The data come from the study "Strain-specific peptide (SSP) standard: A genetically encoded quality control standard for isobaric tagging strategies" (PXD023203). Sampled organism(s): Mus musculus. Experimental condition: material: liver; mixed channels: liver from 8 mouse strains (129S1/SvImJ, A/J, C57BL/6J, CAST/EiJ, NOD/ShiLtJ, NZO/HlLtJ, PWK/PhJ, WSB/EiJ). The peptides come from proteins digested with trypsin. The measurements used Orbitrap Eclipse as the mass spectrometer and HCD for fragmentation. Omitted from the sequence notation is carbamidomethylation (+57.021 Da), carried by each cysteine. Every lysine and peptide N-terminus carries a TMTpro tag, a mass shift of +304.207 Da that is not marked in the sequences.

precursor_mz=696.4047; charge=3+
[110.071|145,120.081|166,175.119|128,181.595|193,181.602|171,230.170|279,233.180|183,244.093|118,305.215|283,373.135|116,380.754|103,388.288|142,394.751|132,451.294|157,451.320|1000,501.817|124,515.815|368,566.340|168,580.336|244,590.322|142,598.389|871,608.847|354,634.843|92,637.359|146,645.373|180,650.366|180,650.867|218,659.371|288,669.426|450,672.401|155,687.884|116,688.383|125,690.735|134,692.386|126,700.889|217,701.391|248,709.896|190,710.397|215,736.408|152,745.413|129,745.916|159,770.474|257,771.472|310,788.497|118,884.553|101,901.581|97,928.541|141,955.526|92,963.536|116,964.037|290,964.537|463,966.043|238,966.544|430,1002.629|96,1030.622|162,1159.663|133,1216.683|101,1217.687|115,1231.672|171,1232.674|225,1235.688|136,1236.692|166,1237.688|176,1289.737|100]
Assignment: REVVLEEGTTAFK - confident
Mods: only the fixed ones; Elemental formula: C81[13C]14H157N19[15N]4O28; Monoisotopic mass: 2086.1920 Da; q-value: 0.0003; Species: Mus musculus; Measured neutral mass: 2086.192 Da
Explained peaks:
451.320 y1
598.389 y2
669.426 y3
770.474 y4
928.541 y6
650.366 y9++
788.497 b4
394.751 b4++
901.581 b5
451.294 b5++
1030.622 b6
515.815 b6++
1159.663 b7
580.336 b7++
1216.683 b8
608.847 b8++
659.371 b9++
709.896 b10++
745.413 b11++
672.401 b3-NH3
771.472 b4-NH3
884.553 b5-NH3
700.889 b10-H2O++
736.408 b11-H2O++
1002.629 a6
690.735 precursor-NH3+++
120.081 Imm-F
305.215 cleaved tag
650.867 y9++ isotope
701.391 b10-H2O++ isotope
710.397 b10++ isotope
745.916 b11++ isotope
1217.687 b8 isotope